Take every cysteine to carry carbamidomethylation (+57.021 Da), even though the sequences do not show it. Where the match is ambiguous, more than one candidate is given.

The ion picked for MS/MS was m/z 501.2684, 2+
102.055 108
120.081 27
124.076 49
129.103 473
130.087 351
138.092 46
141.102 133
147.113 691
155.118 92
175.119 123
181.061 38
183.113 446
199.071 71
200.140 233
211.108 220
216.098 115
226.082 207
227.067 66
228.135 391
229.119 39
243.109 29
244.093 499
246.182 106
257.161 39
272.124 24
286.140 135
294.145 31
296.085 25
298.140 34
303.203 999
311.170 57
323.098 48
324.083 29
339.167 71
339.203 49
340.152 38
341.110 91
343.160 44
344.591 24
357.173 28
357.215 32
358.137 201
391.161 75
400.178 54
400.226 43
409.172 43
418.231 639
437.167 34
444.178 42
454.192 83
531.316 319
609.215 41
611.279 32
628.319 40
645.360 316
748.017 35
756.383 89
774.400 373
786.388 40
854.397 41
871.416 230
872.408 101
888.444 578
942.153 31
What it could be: {"INENIDGVK": "99%"}
Mods: none
Chemical formula: C42H72N12O16
Calculated monoisotopic mass: 1000.5189 Da
Matched intensity: 76%
Backbone bonds with an ion: 8 of 8
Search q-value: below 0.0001
Protein: Methyl-accepting chemotaxis protein (HMPREF9195_00082, A0AA87NUZ2)
Order not shown by the fragments: none
Labelled peaks:
m/z 147.113: y1
m/z 246.182: y2
m/z 303.203: y3
m/z 418.231: y4
m/z 531.316: y5
m/z 645.360: y6
m/z 774.400: y7
m/z 888.444: y8
m/z 228.135: b2
m/z 357.173: b3
m/z 129.103: y1-H2O
m/z 130.087: y1-NH3
m/z 871.416: y8-NH3
m/z 211.108: b2-NH3
m/z 339.167: b3-H2O
m/z 340.152: b3-NH3
m/z 454.192: b4-NH3
m/z 200.140: a2
m/z 216.098: internal NE-CO
m/z 226.082: internal NE-H2O
m/z 229.119: internal ID
m/z 244.093: internal NE
m/z 272.124: internal DGV
m/z 286.140: internal IDG
m/z 343.160: internal NID
m/z 358.137: internal NEN
m/z 102.055: imm E

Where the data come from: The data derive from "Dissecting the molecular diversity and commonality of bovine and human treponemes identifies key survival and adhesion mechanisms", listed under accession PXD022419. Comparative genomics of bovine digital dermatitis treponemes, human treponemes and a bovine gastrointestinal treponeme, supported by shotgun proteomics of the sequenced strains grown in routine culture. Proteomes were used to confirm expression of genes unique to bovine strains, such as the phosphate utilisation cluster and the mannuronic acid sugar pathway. Experimental condition: material: cell pellet. Peptides were generated by digestion with trypsin. The peptides were measured on Q Exactive.